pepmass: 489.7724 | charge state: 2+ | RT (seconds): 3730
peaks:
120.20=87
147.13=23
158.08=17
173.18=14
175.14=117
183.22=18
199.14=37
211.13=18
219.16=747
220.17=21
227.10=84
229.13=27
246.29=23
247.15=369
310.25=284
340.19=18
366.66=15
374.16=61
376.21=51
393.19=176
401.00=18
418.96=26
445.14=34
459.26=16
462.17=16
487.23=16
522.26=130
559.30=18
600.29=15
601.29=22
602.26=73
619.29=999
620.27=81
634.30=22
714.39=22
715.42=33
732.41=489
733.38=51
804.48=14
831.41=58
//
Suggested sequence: FVLPEFAR (very high, 99%)
Formula: C48H71N11O11; Monoisotopic mass: 977.5335 Da; Matched intensity: 85%; Bonds covered: 7 of 7; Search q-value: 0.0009; Protein match: Spermidine synthase (SRM, P19623); Protein positions: 288-295; Neutral mass: 977.530 Da; Residues whose order the peaks leave open: none
Peaks accounted for: 619.29 = y_5; 219.16 = a_2; 732.41 = y_6; 247.15 = b_2; 310.25 = y_5^2+; 393.19 = y_3; 522.26 = y_4; 175.14 = y_1; 620.27 = y_5 isotope; 602.26 = y_5-NH3; 831.41 = y_7; 376.21 = y_3-NH3; 733.38 = b_6; 246.29 = y_2; 714.39 = y_6-H2O; 601.29 = y_5-H2O

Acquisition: Material from Homo sapiens was analysed. The sample: run type: fraction series; strain: HCCLM3; material: cultured cells; health: hepatocellular carcinoma; medium: DMEM with 10% fetal bovine serum; extract: whole-cell lysate tryptic peptides, high-pH reversed-phase fractionated; fraction: 6. Digestion: trypsin. These are HCD spectra acquired on Q Exactive HF. Fragment masses are of low resolution, good to about 0.5 m/z.